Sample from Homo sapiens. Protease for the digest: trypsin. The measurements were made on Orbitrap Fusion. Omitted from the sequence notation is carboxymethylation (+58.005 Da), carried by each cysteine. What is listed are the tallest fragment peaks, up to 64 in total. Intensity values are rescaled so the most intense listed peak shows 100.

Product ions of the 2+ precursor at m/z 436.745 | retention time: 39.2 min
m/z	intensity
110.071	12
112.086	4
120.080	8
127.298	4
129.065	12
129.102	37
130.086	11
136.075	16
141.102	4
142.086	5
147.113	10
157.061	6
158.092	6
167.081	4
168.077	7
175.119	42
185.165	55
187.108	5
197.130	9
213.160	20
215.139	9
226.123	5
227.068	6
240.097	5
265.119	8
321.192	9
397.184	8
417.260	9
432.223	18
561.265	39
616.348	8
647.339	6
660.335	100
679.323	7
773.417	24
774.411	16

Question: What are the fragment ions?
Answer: y(1) 175.12; y(3) 432.22; y(4) 561.27; y(5) 660.34; y(6) 773.42; b(2) 213.16; y(1)-NH3 158.09; a(2) 185.17; Imm-R-NH3 112.09

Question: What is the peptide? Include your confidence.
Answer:
  VLVEQER (99%)